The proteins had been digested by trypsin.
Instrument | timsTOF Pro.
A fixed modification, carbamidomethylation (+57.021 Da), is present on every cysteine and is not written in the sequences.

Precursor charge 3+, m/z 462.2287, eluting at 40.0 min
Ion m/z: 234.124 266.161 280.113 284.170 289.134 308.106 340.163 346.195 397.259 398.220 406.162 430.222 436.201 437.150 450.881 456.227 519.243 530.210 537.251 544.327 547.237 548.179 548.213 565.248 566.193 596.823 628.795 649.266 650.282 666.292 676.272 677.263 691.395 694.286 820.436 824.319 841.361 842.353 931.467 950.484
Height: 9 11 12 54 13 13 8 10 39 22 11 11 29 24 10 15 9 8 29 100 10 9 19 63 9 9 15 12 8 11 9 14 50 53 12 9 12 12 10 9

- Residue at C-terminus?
  It is lysine (K).

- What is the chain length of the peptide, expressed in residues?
  The peptide has 10 residues.

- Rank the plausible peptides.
  1) KCFEEFFIHK [0.99]

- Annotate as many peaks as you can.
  [(544.327, "y4"), (565.248, "b4"), (284.170, "y2"), (694.286, "b5"), (691.395, "y5"), (397.259, "y3"), (436.201, "b3"), (537.251, "a4"), (437.150, "internal CFE"), (398.220, "internal FIH"), (548.213, "b4-NH3"), (628.795, "y9++"), (456.227, "precursor-H2O+++"), (677.263, "b5-NH3"), (289.134, "b2"), (308.106, "internal CF"), (820.436, "y6"), (280.113, "internal CF-CO"), (841.361, "b6"), (266.161, "y2-H2O"), (406.162, "internal FEE"), (666.292, "a5"), (547.237, "b4-H2O"), (931.467, "y7-H2O"), (346.195, "y5++"), (824.319, "b6-NH3"), (566.193, "internal CFEE"), (676.272, "b5-H2O")]